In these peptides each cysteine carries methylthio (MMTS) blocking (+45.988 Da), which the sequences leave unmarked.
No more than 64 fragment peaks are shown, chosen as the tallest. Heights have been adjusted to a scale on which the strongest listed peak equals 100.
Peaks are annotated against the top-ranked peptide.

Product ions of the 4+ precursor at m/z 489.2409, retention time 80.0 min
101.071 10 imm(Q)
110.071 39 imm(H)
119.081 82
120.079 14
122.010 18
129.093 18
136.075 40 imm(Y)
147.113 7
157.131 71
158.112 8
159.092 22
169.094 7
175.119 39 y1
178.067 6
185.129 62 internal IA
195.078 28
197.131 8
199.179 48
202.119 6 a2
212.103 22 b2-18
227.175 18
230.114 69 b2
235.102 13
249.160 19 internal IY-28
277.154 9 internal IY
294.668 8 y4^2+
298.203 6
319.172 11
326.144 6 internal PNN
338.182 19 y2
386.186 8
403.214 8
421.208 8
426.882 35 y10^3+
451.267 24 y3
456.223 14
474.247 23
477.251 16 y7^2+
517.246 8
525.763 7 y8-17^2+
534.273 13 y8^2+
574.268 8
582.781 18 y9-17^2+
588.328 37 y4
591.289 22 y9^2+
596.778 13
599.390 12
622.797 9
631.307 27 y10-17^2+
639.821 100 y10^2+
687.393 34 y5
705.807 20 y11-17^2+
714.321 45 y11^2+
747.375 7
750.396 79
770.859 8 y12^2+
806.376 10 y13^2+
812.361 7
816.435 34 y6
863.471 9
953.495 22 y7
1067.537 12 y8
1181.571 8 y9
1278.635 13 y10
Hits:
  TQIALCPNNHEVHIYR	99%
Chemical formula: C84H132N26O24S2
Explained intensity: 59%
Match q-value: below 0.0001
Precursor neutral mass: 1952.934 Da
Order not fixed by the main ion series: T1-Q2

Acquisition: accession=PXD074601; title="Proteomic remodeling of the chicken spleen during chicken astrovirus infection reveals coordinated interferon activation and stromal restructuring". The sample under study is from Gallus gallus. The study asks how chicken astrovirus infection, linked to white chick syndrome, changes the spleen proteome. Twenty-one-day-old specific-pathogen-free White Leghorn chickens were orally infected with the virus or given PBS, and spleens taken 4 days later were compared by label-free quantitative proteomics and integrated with earlier RNA-seq data. Conditions of this sample: strain: specific-pathogen-free White Leghorn; material: spleen; time: 4 days post-infection. Enzyme used for proteolysis: trypsin. The spectra were recorded on Q Exactive.